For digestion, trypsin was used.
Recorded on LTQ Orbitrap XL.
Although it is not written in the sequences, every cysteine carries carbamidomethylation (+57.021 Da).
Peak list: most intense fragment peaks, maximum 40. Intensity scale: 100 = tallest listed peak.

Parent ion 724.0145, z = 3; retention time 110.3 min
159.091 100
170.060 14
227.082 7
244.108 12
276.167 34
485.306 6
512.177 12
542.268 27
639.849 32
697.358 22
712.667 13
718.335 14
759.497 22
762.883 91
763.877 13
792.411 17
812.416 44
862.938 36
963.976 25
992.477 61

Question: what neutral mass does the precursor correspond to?
In daltons, 2169.022, from (m/z − 1.00728) × 3.

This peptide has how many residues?
The peptide has 19 residues.

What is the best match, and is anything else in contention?
1) WGSDTVMDLSTGKHIHETR (confidence 0.99)

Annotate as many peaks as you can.
159.091 imm W; 244.108 b_2; 276.167 y_2; 542.268 y_4; 639.849 y_11^2; 697.358 y_12^2; 718.335 precursor-17^3; 762.883 y_13^2; 792.411 y_6; 812.416 y_14^2; 862.938 y_15^2; 963.976 y_17^2; 992.477 y_18^2

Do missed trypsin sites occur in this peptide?
1, namely after K13.

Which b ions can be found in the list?
b2.